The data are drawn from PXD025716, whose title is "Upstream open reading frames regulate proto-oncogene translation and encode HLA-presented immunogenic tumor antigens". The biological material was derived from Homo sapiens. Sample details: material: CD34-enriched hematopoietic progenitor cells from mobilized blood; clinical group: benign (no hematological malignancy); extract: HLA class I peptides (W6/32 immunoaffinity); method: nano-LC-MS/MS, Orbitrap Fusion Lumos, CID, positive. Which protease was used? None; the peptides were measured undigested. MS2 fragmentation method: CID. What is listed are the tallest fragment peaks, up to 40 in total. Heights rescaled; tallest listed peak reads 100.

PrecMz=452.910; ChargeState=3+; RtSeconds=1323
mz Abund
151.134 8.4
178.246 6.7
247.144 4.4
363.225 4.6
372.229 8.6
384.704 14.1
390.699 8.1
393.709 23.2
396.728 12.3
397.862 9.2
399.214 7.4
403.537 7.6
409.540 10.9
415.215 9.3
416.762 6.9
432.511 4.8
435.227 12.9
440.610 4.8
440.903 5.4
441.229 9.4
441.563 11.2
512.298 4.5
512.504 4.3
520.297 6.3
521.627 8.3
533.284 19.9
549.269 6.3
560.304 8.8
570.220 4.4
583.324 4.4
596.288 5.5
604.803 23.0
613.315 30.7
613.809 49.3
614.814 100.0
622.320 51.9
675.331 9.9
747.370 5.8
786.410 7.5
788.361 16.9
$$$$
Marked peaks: y5 = 560.304; y6 = 675.331; y9^2 = 533.284; y10^2 = 614.814; b4 = 583.324; b6^2 = 399.214; b9^2 = 549.269; b10^2 = 613.315; b6-17^2 = 390.699; b10-17^2 = 604.803
Peptide call: KYYKVDENGKI
Estimated confidence: secure, 99%
Modifications: none
Theoretical neutral mass: 1355.7085 Da
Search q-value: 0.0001
Species: Homo sapiens